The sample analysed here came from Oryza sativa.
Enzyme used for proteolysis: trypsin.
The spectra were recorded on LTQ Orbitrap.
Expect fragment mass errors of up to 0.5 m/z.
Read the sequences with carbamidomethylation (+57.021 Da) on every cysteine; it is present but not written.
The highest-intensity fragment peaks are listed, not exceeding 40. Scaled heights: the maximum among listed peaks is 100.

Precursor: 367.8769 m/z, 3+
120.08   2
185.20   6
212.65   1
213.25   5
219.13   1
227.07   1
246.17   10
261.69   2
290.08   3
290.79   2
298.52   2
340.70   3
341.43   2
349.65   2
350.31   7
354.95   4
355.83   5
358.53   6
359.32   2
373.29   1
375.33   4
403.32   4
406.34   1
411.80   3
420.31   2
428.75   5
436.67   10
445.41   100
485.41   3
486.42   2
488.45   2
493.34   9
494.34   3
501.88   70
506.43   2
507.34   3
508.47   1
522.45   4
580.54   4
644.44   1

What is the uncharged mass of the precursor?
By the relation M = (m/z − 1.00728) × 3, M is 1100.609 Da.

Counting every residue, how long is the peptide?
Its length is 9 residues.

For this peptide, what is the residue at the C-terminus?
R, that is, arginine.

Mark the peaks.
y2: 246.17
y3: 375.33
y4: 522.45
y4++: 261.69
y7++: 445.41
y8++: 501.88
b2: 213.25
b5: 580.54
b5++: 290.79
b7++: 428.75
a3: 341.43
y7-H2O++ or y7-NH3++: 436.67

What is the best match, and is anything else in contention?
VLRPNFEAR (confident)

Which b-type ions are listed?
b2, b5 and b7.